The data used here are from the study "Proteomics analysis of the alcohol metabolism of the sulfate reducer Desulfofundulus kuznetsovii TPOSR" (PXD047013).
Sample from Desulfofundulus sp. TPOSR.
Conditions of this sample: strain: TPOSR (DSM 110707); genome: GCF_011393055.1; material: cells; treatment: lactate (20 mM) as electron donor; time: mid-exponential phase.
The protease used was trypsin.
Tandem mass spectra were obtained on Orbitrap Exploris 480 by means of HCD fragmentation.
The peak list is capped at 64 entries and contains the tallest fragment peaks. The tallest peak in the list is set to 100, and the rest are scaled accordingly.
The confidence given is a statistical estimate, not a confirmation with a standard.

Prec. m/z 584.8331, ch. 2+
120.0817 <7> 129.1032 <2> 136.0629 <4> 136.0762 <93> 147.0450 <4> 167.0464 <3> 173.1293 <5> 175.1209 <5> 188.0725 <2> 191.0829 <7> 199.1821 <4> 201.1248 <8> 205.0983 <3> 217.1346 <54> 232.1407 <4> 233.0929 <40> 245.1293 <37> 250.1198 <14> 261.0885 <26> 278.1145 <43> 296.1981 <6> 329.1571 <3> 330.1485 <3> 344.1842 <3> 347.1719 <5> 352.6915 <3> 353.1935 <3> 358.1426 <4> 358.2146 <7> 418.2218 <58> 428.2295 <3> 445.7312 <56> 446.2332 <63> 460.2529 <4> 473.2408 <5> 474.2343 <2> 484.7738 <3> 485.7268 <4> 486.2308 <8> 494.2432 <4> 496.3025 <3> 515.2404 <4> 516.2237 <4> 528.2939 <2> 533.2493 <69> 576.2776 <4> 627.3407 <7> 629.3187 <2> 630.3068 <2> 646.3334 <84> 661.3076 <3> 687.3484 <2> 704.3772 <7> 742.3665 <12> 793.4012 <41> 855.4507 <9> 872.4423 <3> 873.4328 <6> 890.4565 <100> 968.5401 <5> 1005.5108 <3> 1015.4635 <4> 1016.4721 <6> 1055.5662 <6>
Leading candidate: ISLLDMIAHR (prob. 85%) or something unlisted (prob. 15%)
Modifications: none | Formula: C51H89N15O14S | Precursor error: +7.0 ppm | Explained intensity: 7% | Protein: Aldehyde:ferredoxin oxidoreductase (SAMN02745219_01158, A0A1M6EA87) | Termini: one end was not made by the enzyme | Order taken from the database: I7-H9
Labelled peaks:
173.1293 a2+
175.1209 y1+
201.1248 b2+
296.1981 b3-H2O+
428.2295 y7++
484.7738 y8++
496.3025 y4+
528.2939 y9++
627.3407 y5+
742.3665 y6+
855.4507 y7+
968.5401 y8+
1055.5662 y9+